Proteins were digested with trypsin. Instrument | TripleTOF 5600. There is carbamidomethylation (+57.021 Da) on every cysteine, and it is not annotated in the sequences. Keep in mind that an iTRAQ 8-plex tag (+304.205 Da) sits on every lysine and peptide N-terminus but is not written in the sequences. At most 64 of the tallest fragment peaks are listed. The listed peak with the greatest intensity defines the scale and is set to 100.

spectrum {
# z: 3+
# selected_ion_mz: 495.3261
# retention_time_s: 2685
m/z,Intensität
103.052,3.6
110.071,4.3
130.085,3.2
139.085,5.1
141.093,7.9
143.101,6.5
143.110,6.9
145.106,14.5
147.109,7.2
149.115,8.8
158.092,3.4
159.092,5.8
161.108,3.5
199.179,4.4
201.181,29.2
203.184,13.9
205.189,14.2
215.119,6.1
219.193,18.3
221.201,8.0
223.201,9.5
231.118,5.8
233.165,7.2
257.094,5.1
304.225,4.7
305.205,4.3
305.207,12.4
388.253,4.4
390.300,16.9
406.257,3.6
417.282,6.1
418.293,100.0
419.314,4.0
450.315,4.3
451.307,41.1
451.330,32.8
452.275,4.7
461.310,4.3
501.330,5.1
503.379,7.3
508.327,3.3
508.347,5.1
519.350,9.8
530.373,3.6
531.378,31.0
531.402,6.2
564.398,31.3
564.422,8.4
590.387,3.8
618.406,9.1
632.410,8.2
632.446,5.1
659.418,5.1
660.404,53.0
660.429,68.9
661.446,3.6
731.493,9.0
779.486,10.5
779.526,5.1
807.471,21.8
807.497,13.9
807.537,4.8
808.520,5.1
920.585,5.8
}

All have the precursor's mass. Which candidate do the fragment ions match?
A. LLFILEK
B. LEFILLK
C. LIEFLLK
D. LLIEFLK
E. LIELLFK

Option C. Matched ions (b and y): 2 for A, 4 for B, 6 for C, 4 for D and 3 for E.

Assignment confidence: good, 90%
Marked peaks:
a1	390.300
b1	418.293
a2	503.379
b2	531.378
y2	564.398
b3	660.429
b4	807.497
y4-NH3	807.537
b5	920.585